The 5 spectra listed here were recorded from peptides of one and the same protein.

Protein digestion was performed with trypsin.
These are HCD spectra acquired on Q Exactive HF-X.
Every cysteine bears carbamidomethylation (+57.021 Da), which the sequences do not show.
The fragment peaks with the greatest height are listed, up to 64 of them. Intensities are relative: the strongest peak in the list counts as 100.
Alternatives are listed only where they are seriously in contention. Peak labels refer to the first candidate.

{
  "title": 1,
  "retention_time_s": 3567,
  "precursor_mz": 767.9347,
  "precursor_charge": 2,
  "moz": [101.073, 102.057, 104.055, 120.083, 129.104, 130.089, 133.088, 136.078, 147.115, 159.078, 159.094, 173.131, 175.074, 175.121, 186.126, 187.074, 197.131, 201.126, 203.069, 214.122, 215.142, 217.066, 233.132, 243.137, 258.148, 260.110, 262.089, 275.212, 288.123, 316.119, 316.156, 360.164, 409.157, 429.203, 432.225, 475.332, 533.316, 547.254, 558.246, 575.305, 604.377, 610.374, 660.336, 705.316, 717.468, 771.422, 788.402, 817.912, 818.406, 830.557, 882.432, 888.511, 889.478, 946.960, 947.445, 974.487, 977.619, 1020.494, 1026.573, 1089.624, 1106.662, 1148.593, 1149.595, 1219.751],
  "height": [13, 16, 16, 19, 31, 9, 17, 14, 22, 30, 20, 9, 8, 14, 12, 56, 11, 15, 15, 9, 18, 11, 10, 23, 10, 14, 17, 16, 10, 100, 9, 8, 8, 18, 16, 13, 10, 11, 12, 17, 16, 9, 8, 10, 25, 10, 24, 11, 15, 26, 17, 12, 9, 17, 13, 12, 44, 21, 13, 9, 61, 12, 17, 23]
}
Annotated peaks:
147.115 y1 +K
275.212 y2 +K
475.332 y4 +SI
604.377 y5 +E
717.468 y6 +I
977.619 y8 +FI
1106.662 y9 +E
1219.751 y10 +I
610.374 y10++
187.074 b2 +DA
316.119 b3 +E
429.203 b4 +I
558.246 b5 +E
705.316 b6 +F
818.406 b7 +I
129.104 y1-H2O
130.089 y1-NH3
1089.624 y9-NH3
159.078 a2
288.123 a3
173.131 int. SI-CO
201.126 int. SI
215.142 int. EI-CO
243.137 int. EI
102.057 immonium E
120.083 immonium F
Suggested sequence: DAEIEFIIESIKK - 99%

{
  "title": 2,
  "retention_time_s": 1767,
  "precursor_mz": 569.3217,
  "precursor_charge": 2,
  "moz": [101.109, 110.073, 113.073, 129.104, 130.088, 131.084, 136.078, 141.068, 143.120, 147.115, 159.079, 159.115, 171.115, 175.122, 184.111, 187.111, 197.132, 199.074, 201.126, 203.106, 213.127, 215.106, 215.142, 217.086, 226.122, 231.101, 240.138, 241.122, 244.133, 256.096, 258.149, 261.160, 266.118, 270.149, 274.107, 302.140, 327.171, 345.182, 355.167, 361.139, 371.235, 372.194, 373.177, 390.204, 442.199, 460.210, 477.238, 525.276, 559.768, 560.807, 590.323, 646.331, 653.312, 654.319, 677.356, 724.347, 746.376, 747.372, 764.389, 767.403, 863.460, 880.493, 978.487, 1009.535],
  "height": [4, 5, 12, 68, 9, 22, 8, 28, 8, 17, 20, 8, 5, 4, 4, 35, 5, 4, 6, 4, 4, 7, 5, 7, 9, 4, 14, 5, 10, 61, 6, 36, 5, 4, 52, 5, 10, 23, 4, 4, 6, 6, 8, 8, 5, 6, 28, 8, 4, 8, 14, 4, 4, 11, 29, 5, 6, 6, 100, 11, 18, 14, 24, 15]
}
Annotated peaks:
147.115 y1 +K
261.160 y2 +N
525.276 y4 +TY
654.319 y5 +E
767.403 y6 +I
880.493 y7 +I
1009.535 y8 +E
258.149 b2 +KE
371.235 b3 +I
129.104 y1-H2O
130.088 y1-NH3
244.133 y2-NH3
863.460 y7-NH3
240.138 b2-H2O
241.122 b2-NH3
101.109 a1
560.807 parent-NH3++
136.078 immonium Y
Suggested sequence: KEIIETYNK - 99%
Probable second peptide in the scan: GTDVSSLSENK [z=2] - b2 159.079, b3 274.107, b4 373.177, y3 390.204, b5 460.210, y4 477.238, y5 590.323, y6 677.356, y7 764.389, y9 978.487

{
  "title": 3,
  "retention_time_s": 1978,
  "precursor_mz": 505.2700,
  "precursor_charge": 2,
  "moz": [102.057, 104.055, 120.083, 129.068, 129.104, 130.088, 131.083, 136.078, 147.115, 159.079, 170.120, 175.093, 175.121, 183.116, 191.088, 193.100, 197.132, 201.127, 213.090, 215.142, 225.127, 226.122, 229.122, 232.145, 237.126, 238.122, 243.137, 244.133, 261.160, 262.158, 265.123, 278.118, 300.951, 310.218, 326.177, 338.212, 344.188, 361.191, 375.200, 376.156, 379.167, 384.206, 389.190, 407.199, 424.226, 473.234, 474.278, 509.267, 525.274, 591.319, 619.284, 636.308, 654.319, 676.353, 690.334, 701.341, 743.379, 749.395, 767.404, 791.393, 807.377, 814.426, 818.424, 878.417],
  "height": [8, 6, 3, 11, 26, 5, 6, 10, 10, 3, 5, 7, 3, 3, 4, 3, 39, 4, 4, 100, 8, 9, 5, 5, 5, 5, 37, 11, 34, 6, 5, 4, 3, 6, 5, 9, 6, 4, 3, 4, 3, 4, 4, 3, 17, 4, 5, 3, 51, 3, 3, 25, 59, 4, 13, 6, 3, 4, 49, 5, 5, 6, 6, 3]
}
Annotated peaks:
147.115 y1 +K
261.160 y2 +N
424.226 y3 +Y
525.274 y4 +T
654.319 y5 +E
767.404 y6 +I
384.206 y6++
243.137 b2 +EI
129.104 y1-H2O
130.088 y1-NH3
244.133 y2-NH3
407.199 y3-NH3
636.308 y5-H2O
749.395 y6-H2O
375.200 y6-H2O++
225.127 b2-H2O
338.212 b3-H2O
102.057 a1
215.142 a2
237.126 int. TY-CO
265.123 int. TY
278.118 int. YN
326.177 int. IET-H2O
344.188 int. IET
379.167 int. TYN
136.078 immonium Y
Suggested sequence: EIIETYNK - 99%
Probable second peptide in the scan: MADAM(ox)IEGR [z=2] - y1 175.121, y2 232.145, y3 361.191, y4 474.278, y7 807.377, y8 878.417

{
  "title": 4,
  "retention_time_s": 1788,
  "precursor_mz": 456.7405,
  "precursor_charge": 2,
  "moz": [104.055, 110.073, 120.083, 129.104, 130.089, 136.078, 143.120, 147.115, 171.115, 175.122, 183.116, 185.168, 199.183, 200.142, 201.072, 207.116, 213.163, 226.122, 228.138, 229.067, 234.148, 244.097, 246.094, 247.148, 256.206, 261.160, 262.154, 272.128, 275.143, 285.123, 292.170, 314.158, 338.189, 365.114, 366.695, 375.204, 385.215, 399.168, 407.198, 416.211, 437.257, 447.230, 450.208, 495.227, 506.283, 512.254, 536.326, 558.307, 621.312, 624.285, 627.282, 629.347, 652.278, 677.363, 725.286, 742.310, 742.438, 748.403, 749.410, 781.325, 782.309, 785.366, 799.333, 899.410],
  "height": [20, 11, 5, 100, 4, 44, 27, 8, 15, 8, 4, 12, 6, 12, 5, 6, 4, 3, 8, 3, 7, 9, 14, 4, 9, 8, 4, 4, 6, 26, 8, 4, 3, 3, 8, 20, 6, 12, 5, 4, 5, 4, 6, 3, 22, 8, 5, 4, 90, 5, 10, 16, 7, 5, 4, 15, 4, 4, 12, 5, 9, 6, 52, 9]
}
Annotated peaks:
175.122 y1 +R
262.154 y2 +S
506.283 y4 +ML
621.312 y5 +D
749.410 y6 +K
375.204 y6++
292.170 b2 +YK
407.198 b3 +D
366.695 y6-NH3++
275.143 b2-NH3
104.055 immonium M
136.078 immonium Y
Suggested sequence: YKDMLSR - 98%
Probable second peptide in the scan: LGDDLNHE [z=2] - b2 171.115, y2 285.123, y3 399.168, y4 512.254, y5 627.282, y6 742.310, y7 799.333

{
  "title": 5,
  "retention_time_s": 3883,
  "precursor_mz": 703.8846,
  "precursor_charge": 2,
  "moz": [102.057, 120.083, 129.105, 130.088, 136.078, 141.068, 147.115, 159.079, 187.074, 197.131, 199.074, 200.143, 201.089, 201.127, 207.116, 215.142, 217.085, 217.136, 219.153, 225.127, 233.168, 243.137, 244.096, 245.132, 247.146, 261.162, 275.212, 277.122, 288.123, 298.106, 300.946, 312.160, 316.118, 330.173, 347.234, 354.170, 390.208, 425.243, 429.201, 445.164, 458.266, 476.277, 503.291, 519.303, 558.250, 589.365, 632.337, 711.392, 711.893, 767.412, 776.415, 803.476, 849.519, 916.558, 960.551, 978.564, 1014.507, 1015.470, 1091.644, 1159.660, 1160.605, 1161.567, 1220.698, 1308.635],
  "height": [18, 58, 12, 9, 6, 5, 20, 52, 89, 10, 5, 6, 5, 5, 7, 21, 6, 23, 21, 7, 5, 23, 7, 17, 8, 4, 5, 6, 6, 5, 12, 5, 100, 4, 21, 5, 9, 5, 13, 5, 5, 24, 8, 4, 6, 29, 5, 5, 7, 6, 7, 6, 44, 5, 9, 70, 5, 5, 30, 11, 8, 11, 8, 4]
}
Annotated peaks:
147.115 y1 +K
347.234 y3 +SI
476.277 y4 +E
589.365 y5 +I
849.519 y7 +FI
978.564 y8 +E
1091.644 y9 +I
1220.698 y10 +E
187.074 b2 +DA
316.118 b3 +E
429.201 b4 +I
558.250 b5 +E
129.105 y1-H2O
130.088 y1-NH3
458.266 y4-H2O
960.551 y8-H2O
298.106 b3-H2O
159.079 a2
288.123 a3
199.074 int. ES-H2O
201.089 int. AE
201.127 int. SI
215.142 int. EI-CO
217.085 int. ES
225.127 int. EI-H2O
233.168 int. FI-CO
243.137 int. EI
261.162 int. FI
277.122 int. EF
312.160 int. IES-H2O
330.173 int. IES
390.208 int. IEF
503.291 int. IEFI
102.057 immonium E
120.083 immonium F
Suggested sequence: DAEIEFIIESIK - 99%

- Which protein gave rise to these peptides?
  Capsular biosynthesis protein (CKN69_01935, A0A7Z8G6P2, Carnobacterium divergens).

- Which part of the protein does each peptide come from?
  YKDMLSR (272-278), KEIIETYNK (280-288), EIIETYNK (281-288), DAEIEFIIESIK (382-393), DAEIEFIIESIKK (382-394).

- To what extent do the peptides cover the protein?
  Coverage 7% (29/397 residues).